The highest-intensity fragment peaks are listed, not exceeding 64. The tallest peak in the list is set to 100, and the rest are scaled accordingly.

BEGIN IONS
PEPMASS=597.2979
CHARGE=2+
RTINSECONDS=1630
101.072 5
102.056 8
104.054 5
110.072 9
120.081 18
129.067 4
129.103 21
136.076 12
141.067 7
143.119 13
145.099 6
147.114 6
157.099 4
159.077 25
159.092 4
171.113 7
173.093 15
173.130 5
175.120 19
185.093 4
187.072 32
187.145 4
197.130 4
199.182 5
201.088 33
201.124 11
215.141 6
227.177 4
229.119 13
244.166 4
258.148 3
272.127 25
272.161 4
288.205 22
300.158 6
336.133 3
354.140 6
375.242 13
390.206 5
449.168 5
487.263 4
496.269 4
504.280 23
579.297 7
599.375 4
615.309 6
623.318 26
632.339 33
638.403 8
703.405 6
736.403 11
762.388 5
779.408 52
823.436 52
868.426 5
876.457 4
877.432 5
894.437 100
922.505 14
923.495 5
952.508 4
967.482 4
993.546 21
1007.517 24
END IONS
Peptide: GEIDFQESLR
Posterior probability: 99%
Modifications: none
Formula: C51H80N14O19
Share of listed intensity explained: 50%
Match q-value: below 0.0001
Measured neutral mass: 1192.581 Da
Order not fixed by the main ion series: G1-E2, E7-S8
Labelled peaks: 101.072 -> imm. Q, 102.056 -> imm. E, 120.081 -> imm. F, 159.077 -> a2, 173.130 -> SL-28 internal, 175.120 -> y1, 187.072 -> b2, 201.124 -> SL internal, 229.119 -> ID internal, 272.161 -> a3, 288.205 -> y2, 300.158 -> b3, 390.206 -> y6^2, 504.280 -> y4, 615.309 -> y5-17, 632.339 -> y5, 762.388 -> y6-17, 779.408 -> y6, 894.437 -> y7, 1007.517 -> y8

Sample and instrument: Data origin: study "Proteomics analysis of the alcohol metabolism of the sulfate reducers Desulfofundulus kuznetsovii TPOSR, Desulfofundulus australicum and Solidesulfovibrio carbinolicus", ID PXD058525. Conditions of this sample: material: cells; genotype: wild type; treatment: electron donor: methanol; dose: 20 mM; medium: sulfate basal medium with cobalt and vitamin B12; time: mid-exponential phase. Proteolysis: trypsin. MS instrument: Orbitrap Exploris 480 | fragmentation: HCD.